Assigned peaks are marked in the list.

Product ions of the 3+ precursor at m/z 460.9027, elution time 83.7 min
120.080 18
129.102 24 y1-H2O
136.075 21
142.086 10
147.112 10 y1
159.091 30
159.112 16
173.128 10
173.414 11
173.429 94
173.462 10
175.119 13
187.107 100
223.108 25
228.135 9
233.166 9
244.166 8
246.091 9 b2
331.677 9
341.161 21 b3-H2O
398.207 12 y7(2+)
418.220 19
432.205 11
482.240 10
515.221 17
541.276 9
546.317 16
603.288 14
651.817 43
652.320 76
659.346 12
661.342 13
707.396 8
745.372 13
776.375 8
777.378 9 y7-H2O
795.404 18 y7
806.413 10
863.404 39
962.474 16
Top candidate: MNILNPDDALHK (confidence 0.90)
Formula: C59H97N17O19S
Theoretical neutral mass: 1379.6867 Da
Mass error: -0.3 ppm
Protein: Ribose/galactose/methyl galactoside import ATP-binding protein (CLOSTASPAR_03033, C0D196)
Position in protein: 1-12
Taxon: [Clostridium] asparagiforme
Observed mass: 1379.686 Da

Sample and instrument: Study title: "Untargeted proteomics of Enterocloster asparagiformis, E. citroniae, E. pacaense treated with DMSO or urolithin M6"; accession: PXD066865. The sample: material: cell lysate; treatment: vehicle (DMSO); time: 4 h. Proteolysis: trypsin. MS instrument: Orbitrap Fusion.